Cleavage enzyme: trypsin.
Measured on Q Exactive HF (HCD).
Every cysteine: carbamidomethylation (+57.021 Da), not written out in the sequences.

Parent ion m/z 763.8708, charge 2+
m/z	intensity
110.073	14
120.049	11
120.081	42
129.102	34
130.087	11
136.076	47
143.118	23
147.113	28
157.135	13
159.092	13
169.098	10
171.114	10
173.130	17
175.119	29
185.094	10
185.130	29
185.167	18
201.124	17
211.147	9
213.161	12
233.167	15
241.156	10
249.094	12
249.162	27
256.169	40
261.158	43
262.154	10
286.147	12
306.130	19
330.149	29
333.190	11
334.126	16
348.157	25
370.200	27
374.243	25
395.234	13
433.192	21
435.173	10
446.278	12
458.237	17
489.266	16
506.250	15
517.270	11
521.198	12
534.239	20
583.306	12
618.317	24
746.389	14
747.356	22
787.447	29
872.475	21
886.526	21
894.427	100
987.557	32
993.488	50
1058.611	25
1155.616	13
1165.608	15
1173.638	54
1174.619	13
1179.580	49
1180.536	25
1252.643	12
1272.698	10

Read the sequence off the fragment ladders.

The precursor ion (m/z 763.8708, charge 2+) has a neutral mass of 1525.727 Da.

The y ladder begins at 19.018 (water plus a proton) and is read from the C-terminus:
y1 147.113: +128.095 = K
y(n) 261.158: +114.045 = a gap consistent with N, or G + G
y(n) 374.243: +113.085 = L/I
y(n) 489.266: +115.023 = D
y(n) 618.317: +129.051 = E
y(n) 747.356: +129.039 = E
y(n) 894.427: +147.071 = F
y(n) 993.488: +99.061 = V
y(n) 1179.580: +186.092 = W
Gap between the last y ion and the whole peptide (MH+): 347.15 = a gap of unknown composition

Stepping through the b ions from the N-terminus, beginning from a proton (1.007):
b2 201.124: +200.117 = a gap that fits L/I + S, or T + V (order open)
b3 348.157: +147.033 = M(+15.99)
b4 534.239: +186.082 = W

What the steps support is [200.117]M(ox)WVFEEDL[114.045]K; they leave the rest open. Leu and Ile weigh the same, so both are written L.

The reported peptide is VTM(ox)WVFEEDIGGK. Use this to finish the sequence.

VT weighs 200.116, for the gap of 200.117.
GG weighs 114.043, for the gap of 114.045.
Its calculated mass is 1525.712 Da, and the precursor gives 1525.727.

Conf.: confident, 99%
Labelled peaks: {"immonium F": 120.081, "y1-H2O": 129.102, "y1-NH3": 130.087, "y1": 147.113, "immonium W": 159.092, "a2": 173.130, "b2": 201.124, "y3": 261.158, "b3-H2O": 330.149, "b3": 348.157, "y4": 374.243, "internal M(ox)WV": 433.192, "internal TM(ox)W": 435.173, "y5": 489.266, "b4": 534.239, "y6": 618.317, "y7": 747.356, "y8": 894.427, "y9": 993.488, "y10": 1179.580}
Likely co-fragmented peptide: LAAVDATVNQVLASR (2+), giving y1 175.119, b2 185.130, b3 256.169, y2 262.154, y3 333.190, y4 446.278, y7 787.447, y9 987.557, y12 1272.698